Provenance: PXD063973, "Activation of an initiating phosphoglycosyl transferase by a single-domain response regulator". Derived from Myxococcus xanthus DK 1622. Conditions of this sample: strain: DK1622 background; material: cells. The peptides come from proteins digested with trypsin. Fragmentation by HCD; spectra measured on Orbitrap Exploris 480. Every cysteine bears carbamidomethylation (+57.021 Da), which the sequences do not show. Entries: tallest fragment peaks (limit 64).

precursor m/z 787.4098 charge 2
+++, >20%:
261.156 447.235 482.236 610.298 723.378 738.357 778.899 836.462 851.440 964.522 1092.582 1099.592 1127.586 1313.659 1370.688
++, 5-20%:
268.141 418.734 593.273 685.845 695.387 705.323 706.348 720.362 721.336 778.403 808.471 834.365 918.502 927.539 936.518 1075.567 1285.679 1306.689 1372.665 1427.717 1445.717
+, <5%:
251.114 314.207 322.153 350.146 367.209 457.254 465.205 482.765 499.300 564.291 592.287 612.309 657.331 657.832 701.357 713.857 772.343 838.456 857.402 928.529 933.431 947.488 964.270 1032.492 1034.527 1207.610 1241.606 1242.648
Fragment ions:
| m/z | ion |
|---|---|
| 261.16 | y3 |
| 447.24 | y4 |
| 738.36 | y6 |
| 851.44 | y7 |
| 1092.58 | y9 |
| 1207.61 | y10 |
| 1306.69 | y11 |
| 268.14 | b2 |
| 367.21 | b3 |
| 482.24 | b4 |
| 610.30 | b5 |
| 723.38 | b6 |
| 836.46 | b7 |
| 418.73 | b7(2+) |
| 964.52 | b8 |
| 482.77 | b8(2+) |
| 1127.59 | b9 |
| 564.29 | b9(2+) |
| 1313.66 | b10 |
| 657.33 | b10(2+) |
| 1370.69 | b11 |
| 685.85 | b11(2+) |
| 1427.72 | b12 |
| 721.34 | y6-NH3 |
| 1075.57 | y9-NH3 |
| 251.11 | b2-NH3 |
| 465.21 | b4-NH3 |
| 592.29 | b5-H2O |
| 593.27 | b5-NH3 |
| 706.35 | b6-NH3 |
| 947.49 | b8-NH3 |
| 695.39 | a6 |
| 808.47 | a7 |
| 1099.59 | a9 |
| 778.40 | prec-H2O(2+) |
| 778.90 | prec-NH3(2+) |
| 657.83 | b10(2+) iso1 |
Proposed sequence: [Gln->pyro-Glu]-QRVDQLLQYWGGK
Confidence: near certain, 99%
Modifications: cyclisation to pyroglutamate on the N-terminus
Chemical formula: C72H108N20O20
Theoretical neutral mass: 1572.8049 Da
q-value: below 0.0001
Source protein: Polyhydroxyalkanoic acid system protein (MXAN_4137, Q1D4W1)
Position in protein: 19-31
Species: Myxococcus xanthus
Precursor neutral mass: 1572.805 Da